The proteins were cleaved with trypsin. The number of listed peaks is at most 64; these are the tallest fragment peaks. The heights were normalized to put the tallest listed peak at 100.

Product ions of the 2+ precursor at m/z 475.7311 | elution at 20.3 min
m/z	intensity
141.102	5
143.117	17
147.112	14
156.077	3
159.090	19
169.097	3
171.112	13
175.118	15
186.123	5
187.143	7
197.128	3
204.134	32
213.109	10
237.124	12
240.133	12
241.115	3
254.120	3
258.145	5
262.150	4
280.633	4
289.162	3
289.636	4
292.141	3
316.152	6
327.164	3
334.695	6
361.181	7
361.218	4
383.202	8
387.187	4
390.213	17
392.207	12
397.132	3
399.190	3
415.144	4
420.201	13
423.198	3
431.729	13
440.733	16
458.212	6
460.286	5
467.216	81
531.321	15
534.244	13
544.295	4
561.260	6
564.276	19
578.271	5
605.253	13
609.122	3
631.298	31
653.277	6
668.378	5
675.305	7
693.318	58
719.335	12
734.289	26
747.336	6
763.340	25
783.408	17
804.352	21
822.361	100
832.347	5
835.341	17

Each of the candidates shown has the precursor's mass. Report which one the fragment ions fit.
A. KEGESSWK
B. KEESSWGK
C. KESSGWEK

Choice B (KEESSWGK). How many b and y ions match? 5 for A, 10 for B and 6 for C.

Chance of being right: 99%
Assigned peaks: 147.112 = y1+, 159.090 = imm. W, 186.123 = y2-H2O+, 204.134 = y2+, 240.133 = b2-H2O+, 241.115 = b2-NH3+, 258.145 = b2+, 387.187 = b3+, 390.213 = y3+, 467.216 = precursor-NH3++, 564.276 = y5+, 675.305 = y6-H2O+, 693.318 = y6+, 719.335 = a6+, 747.336 = b6+, 804.352 = b7+, 822.361 = y7+